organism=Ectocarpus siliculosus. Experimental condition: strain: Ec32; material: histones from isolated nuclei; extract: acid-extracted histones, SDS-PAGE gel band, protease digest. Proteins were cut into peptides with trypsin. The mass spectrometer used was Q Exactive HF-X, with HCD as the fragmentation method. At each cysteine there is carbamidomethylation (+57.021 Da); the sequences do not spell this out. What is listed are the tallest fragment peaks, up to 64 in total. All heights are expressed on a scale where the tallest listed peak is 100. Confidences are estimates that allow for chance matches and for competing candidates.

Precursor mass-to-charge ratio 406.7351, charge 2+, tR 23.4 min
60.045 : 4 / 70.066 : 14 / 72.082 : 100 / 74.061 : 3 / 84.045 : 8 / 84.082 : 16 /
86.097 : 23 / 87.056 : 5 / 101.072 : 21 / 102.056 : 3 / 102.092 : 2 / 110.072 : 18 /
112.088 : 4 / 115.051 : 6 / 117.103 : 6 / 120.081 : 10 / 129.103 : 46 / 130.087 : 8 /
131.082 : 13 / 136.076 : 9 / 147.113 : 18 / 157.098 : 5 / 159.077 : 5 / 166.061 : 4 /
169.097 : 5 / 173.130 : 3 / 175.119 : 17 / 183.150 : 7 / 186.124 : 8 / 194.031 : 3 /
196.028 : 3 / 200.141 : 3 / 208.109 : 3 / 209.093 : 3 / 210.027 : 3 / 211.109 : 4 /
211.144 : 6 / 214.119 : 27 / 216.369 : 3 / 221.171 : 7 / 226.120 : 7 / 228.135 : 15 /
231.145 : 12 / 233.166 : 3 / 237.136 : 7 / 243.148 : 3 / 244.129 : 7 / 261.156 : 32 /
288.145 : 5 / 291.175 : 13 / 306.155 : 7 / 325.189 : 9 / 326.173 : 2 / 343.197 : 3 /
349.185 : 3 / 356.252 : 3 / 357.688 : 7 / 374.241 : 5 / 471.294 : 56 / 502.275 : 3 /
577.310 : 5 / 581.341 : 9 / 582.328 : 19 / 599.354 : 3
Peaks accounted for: 70.066: imm(P), 72.082: imm(V), 84.045: imm(Q-NH3), 84.082: imm(K-NH3), 86.097: imm(L/I), 87.056: a2, 101.072: imm(Q), 115.051: b2, 129.103: y1-H2O, 130.087: y1-NH3, 147.113: y1, 157.098: internal-GV, 183.150: internal-PL-CO, 186.124: a3, 200.141: internal-VQ-CO, 211.144: internal-PL, 214.119: b3, 226.120: internal-QP, 228.135: internal-VQ, 243.148: y2-H2O, 244.129: y2-NH3, 261.156: y2, 325.189: internal-VQP, 374.241: y3, 471.294: y4, 582.328: y5-NH3, 599.354: y5
Top candidate: GGVQPLNK (confident)
PTMs: none | Theoretical neutral mass: 811.4552 Da | Precursor error: +0.5 ppm | Intensity explained: 69% | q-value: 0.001 | Protein: Ribosomal protein L32 (Esi_0082_0012, D8LTG6) | Position in protein: 2-9 | Residues whose order the peaks leave open: none